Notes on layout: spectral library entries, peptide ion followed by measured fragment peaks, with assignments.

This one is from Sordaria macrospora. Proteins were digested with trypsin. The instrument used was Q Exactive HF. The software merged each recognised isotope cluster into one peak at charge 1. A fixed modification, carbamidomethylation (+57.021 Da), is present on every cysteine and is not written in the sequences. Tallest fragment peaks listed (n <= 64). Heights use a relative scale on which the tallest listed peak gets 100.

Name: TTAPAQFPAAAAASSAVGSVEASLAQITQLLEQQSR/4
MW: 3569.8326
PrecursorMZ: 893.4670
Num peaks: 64
256.1295 17 b3-H2O
262.1514 15 y2
297.1564 14 internal PAQ
343.1992 6 internal QIT
390.2101 18 y3
444.2224 8 internal PAQF
518.2684 39 y4
552.2778 17 b6-H2O
570.2899 20 b6
626.3134 8
629.3121 7
647.3116 61 y5
654.3270 18
681.3342 11
683.3489 14
697.3573 7
700.3460 9
717.3574 26 b7
743.3759 9 y6-NH3
754.3887 17
760.3960 61 y6
796.4156 10
825.4269 31
873.4806 42 y7
885.4525 19 b9
896.4647 27
923.4483 7
938.4711 8 b10-H2O
942.4770 9
956.4878 49 b10
984.5134 10 y8-NH3
1001.5365 30 y8
1009.5120 22 b11-H2O
1027.5229 77 b11
1036.5171 12
1053.5228 26
1055.5555 10
1080.5363 8
1080.5490 17 b12-H2O
1098.5594 82 b12
1102.5870 100 y9
1123.5583 12
1149.5938 7 y22-NH3 2+
1151.5931 9 b13-H2O
1167.6147 15
1169.5981 63 b13
1195.5936 7
1206.6187 12
1215.6725 43 y10
1224.6312 79
1238.6195 11 b14-H2O
1325.6548 12 b15-H2O
1326.7063 9 y11-NH3
1337.7126 39
1343.7281 50 y11
1396.6892 33 b16-H2O
1397.7386 11 y12-NH3
1414.7637 56 y12
1450.7888 8
1513.7638 8 b17
1527.8472 13 y13
1614.8845 22 y14
1685.9243 10 y15
1814.9916 8
Estimated confidence: 99%